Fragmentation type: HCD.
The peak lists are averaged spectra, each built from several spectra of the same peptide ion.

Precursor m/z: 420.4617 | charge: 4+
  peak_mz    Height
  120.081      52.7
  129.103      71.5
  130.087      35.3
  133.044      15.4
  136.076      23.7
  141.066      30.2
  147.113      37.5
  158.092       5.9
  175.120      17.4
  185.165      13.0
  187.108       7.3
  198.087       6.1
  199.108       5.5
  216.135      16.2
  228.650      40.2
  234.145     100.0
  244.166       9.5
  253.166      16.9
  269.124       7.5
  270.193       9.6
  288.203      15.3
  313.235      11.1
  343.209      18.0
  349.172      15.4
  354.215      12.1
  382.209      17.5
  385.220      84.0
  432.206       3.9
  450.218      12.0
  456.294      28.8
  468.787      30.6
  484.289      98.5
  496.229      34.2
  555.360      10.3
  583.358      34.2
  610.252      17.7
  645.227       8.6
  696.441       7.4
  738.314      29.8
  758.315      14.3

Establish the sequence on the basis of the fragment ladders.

Precursor (4+) at m/z 420.4617: neutral mass 1677.818 Da.

The y ladder begins at 19.018 (water plus a proton) and is read from the C-terminus:
y1 147.113: +128.095 = K
y2 234.145: +87.032 = S
y3 349.172: +115.027 = D
y4 450.218: +101.046 = T
y? 610.252: +160.034 = a gap that may be C + G (this step gives no order)
y? 738.314: +128.062 = a gap that may be Q, or A + G (this step gives no order)
Last y -> MH+ (whole peptide): 940.51 = unidentified residues

b series, reading in from the N-terminus, initial value a proton (1.007):
b2 270.193: +269.186 = a gap that may be L/I + R (this step gives no order)
b3 385.220: +115.027 = D
b4 484.289: +99.069 = V
b5 583.358: +99.069 = V
b6 696.441: +113.083 = L/I

Joining the ladders at b 696.441 and y 738.314: 245.08 = a gap that may be M + N (this step gives no order)

Combined: [gap 269.186]DVVL[gap 245.08][gap 128.062][gap 160.034]TDSK. These steps give only the mass of each gap. L stands for leucine or isoleucine, which have the same mass.

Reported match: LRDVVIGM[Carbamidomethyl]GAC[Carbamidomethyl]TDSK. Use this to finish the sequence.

Gap 269.186 -> LR (269.185)
Gap 245.08 -> GM[Carbamidomethyl] (245.083)
Gap 128.062 -> GA (128.059)
Gap 160.034 -> C[Carbamidomethyl] (160.031)
Total: 1677.818 Da calculated, 1677.818 Da from the precursor.

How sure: 0.99
Fragment assignments:
147.113	y(1)
234.145	y(2)
349.172	y(3)
450.218	y(4)
610.252	y(5)
738.314	y(7)
270.193	b(2)
385.220	b(3)
484.289	b(4)
583.358	b(5)
696.441	b(6)
129.103	y(1)-H2O
130.087	y(1)-NH3
216.135	y(2)-H2O
432.206	y(4)-H2O
253.166	b(2)-NH3
456.294	a(4)
555.360	a(5)
133.044	C(cam) immonium